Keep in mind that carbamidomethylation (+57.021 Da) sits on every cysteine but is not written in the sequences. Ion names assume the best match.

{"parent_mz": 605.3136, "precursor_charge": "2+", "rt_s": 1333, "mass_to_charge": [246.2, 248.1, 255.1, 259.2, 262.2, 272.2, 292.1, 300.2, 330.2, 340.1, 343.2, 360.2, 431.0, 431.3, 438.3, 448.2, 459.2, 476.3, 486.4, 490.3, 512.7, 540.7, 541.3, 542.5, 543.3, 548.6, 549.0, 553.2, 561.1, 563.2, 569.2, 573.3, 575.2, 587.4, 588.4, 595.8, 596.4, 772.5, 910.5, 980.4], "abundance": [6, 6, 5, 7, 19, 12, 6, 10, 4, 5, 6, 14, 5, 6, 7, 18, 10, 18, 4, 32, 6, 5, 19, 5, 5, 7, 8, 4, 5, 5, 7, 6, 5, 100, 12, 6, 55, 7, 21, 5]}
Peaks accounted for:
y3 +KYK: 438.3
y4 +D: 553.2
y8: 910.5
y9 2+ +W: 549.0
b2 +IW: 300.2
b7: 772.5
y2-H2O: 292.1
a2: 272.2
parent-H2O 2+: 596.4
Best hit: IWGGKDDKYK
Confidence: confident, 98%
Molecular formula: C56H84N14O16
Calculated monoisotopic mass: 1208.6190 Da
Intensity explained: 27%
Bonds covered: 4 of 9
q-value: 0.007
Species: Prymnesium parvum
Observed mass: 1208.613 Da
Order not fixed by the main ion series: G3-D6, K8-K10

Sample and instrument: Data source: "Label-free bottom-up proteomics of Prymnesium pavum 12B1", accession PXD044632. Sample source (organism): Prymnesium parvum. Sample details: strain: 12B1; material: lyophilized cell pellet; extract: tryptic peptides (urea/SDS lysate). Cleavage enzyme: trypsin. Spectra were acquired by CID fragmentation; the instrument was Orbitrap Fusion. MS2 resolution: low (0.5 m/z tolerance).